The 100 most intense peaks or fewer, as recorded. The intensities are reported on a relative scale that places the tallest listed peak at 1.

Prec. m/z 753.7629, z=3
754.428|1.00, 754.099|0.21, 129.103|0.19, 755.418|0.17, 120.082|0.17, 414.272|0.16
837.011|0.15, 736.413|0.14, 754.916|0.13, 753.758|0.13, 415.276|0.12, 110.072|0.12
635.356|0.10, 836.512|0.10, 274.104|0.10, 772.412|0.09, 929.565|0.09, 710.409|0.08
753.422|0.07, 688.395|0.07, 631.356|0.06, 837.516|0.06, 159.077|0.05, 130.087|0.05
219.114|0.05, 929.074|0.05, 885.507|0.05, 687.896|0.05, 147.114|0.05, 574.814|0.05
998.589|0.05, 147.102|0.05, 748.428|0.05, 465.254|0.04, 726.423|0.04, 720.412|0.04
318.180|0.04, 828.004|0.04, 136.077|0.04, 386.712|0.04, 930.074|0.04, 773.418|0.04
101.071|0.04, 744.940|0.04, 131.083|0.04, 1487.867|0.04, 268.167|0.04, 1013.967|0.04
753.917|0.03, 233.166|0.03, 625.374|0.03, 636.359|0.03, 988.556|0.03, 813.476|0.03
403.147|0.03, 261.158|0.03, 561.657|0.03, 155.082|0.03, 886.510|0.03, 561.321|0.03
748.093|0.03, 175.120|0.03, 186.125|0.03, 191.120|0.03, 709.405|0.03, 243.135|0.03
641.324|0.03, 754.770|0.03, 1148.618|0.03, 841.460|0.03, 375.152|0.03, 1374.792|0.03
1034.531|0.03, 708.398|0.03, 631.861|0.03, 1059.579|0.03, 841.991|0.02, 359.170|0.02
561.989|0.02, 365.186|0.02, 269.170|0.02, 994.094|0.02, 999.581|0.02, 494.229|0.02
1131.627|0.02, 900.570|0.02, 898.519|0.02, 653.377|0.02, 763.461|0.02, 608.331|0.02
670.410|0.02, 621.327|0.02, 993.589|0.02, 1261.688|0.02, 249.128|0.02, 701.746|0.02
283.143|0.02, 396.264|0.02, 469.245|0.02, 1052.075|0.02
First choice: TGDEGKPRPPIIILHGLFGNK (prob. 99%)
Modified residues: none
Chemical formula: C103H167N29O28
Calculated mass: 2258.2535 Da
Mass error: +5.9 ppm
Explained intensity: 38%
Bonds covered: 14 of 20
Protein: Probable alcohol acetyltransferase (IMO32, P53219)
Organism: Saccharomyces cerevisiae
Neutral mass: 2258.267 Da
Residues the ladder does not order: T1-G2, P7-I11, G16-L17
Marked peaks: immonium H = 110.072; immonium F = 120.082; y1-18 = 129.103; y1-17 = 130.087; y2^2 = 131.083; y1 = 147.114; b2 = 159.077; y2 = 261.158; b3 = 274.104; y3 = 318.180; a4 = 375.152; y7^2 = 386.712; b4 = 403.147; y4 = 465.254; b11^2 = 574.814; b12^2 = 631.356; b12^2+i = 631.861; y6 = 635.356; y6+i = 636.359; b13^2 = 687.896; b13^2+i = 688.395; prec-17^3 = 748.093; prec-17^3+i = 748.428; y7 = 772.412; y7+i = 773.418; y15-17^2 = 828.004; y15^2 = 836.512; y15^2+i = 837.011; y15^2+2i = 837.516; y8 = 885.507; y8+i = 886.510; y16^2 = 900.570; y17^2 = 929.074; y18^2 = 993.589; y18^2+i = 994.094; y9 = 998.589; b11 = 1148.618; b12 = 1261.688; b13 = 1374.792; b14 = 1487.867

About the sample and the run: The analysed material came from Saccharomyces cerevisiae. The sample: material: mitochondria; genotype: fmp40 deletion; method: Orbitrap Exploris 480, DDA positive mode. The proteins underwent trypsin digestion. The fragmentation method was HCD.